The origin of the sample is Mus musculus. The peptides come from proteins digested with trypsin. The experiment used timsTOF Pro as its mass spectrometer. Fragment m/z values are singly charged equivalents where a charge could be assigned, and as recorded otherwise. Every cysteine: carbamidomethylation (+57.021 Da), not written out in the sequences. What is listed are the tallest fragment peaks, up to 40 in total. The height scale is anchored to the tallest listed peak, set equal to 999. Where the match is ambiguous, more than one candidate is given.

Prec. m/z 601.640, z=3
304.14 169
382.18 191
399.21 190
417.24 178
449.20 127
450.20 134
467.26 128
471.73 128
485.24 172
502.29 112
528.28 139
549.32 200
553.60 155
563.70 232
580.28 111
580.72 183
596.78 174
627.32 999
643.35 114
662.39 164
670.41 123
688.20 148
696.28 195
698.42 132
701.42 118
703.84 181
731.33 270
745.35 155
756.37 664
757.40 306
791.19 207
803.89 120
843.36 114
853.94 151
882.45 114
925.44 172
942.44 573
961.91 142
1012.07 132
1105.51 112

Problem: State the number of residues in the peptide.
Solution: It has 15 residues.

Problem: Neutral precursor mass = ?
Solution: 1801.898 Da, i.e. (m/z − 1.00728) × 3.

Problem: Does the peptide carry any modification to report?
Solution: No, none to report.

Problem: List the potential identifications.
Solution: PVVTLTSYWEDISHR
Estimated confidence: 99%

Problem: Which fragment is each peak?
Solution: 382.18 y3-NH3 | 399.21 y3 | 471.73 y7(2+) | 596.78 y9(2+) | 627.32 y5 | 670.41 a7 | 698.42 b7 | 703.84 y11(2+) | 745.35 y12-H2O(2+) | 756.37 y6 | 803.89 y13(2+) | 942.44 y7 | 1105.51 y8